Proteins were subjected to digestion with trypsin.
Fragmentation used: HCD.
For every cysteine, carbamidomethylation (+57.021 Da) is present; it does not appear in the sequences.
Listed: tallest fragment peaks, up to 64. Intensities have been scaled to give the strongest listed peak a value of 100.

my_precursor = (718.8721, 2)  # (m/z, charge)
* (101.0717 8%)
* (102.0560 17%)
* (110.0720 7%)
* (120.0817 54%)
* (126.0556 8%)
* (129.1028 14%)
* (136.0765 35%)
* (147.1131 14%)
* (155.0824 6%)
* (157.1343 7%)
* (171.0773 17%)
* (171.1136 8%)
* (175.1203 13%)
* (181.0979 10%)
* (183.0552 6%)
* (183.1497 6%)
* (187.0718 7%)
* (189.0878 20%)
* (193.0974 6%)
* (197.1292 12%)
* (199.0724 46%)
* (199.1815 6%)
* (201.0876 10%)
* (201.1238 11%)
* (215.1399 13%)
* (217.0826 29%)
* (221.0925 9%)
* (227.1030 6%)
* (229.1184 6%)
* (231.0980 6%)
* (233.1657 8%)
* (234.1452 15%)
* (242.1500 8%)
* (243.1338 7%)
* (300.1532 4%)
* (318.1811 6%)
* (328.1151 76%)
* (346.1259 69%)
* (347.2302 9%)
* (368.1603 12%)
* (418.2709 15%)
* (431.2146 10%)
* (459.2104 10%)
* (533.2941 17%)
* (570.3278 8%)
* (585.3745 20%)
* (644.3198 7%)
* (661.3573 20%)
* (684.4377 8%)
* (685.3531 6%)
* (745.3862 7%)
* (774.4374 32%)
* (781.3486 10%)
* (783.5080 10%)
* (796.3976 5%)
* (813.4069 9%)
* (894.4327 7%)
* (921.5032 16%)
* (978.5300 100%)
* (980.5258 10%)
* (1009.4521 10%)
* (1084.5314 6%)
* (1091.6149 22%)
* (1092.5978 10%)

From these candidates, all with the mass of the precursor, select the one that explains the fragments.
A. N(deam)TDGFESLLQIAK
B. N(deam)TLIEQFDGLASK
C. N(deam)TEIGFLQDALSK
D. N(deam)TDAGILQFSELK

It's C: N(deam)TEIGFLQDALSK.

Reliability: 99%
Peak annotations: y1 (147.1131) | y2 (234.1452) | y3 (347.2302) | y4 (418.2709) | y5 (533.2941) | y6 (661.3573) | y7 (774.4374) | y8 (921.5032) | y9 (978.5300) | y10 (1091.6149) | b2 (217.0826) | b3 (346.1259) | b4 (459.2104) | y1-18 (129.1028) | b2-18 (199.0724) | b3-18 (328.1151) | a2 (189.0878) | a4 (431.2146) | internal IG (171.1136) | internal DA (187.0718) | internal LS (201.1238) | internal EI-28 (215.1399) | internal TE (231.0980) | internal LQ (242.1500) | internal EI (243.1338) | internal IGF (318.1811) | immonium Q (101.0717) | immonium E (102.0560) | immonium F (120.0817)